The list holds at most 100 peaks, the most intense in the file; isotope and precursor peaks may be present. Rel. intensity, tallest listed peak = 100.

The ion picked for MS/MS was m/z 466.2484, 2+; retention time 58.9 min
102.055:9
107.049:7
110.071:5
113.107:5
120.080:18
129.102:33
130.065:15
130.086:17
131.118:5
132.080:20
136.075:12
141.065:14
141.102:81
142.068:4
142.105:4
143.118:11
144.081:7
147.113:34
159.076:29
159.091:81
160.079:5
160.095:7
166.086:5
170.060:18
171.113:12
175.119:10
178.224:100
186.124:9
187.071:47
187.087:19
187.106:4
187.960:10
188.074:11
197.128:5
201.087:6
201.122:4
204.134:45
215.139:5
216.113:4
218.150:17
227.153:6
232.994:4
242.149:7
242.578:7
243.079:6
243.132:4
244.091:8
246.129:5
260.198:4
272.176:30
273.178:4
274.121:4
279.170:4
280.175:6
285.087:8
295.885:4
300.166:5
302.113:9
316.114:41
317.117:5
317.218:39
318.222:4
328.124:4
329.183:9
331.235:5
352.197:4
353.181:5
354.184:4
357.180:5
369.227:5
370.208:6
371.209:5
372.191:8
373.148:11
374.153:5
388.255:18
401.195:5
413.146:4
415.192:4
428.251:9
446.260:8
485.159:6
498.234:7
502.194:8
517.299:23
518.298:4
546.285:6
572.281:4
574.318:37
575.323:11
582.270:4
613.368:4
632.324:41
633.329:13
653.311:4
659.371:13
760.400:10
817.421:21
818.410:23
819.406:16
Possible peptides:
1) LWDAELGK (99%)
Backbone bonds with an ion: 7 of 7 | Measured neutral mass: 930.482 Da | Order not fixed by the main ion series: none
Assignments:
147.113 → y1
204.134 → y2
317.218 → y3
446.260 → y4
517.299 → y5
632.324 → y6
818.410 → y7
300.166 → b2
415.192 → b3
129.102 → y1-H2O
130.086 → y1-NH3
186.124 → y2-H2O
187.106 → y2-NH3
428.251 → y4-H2O
401.195 → y7-NH3^2+
272.176 → a2
316.114 → internal DAE
373.148 → internal WDA
502.194 → internal WDAE
102.055 → imm E
159.091 → imm W
160.095 → imm W iso1
273.178 → a2 iso1
317.117 → internal DAE iso1
318.222 → y3 iso1
374.153 → internal WDA iso1
518.298 → y5 iso1
633.329 → y6 iso1

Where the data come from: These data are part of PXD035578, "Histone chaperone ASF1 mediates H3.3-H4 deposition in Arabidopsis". Species: Arabidopsis thaliana. The sample: strain: Col-0; method: IP-MS, 140 min gradient, Orbitrap. The peptides come from proteins digested with trypsin. Spectra were acquired by HCD fragmentation.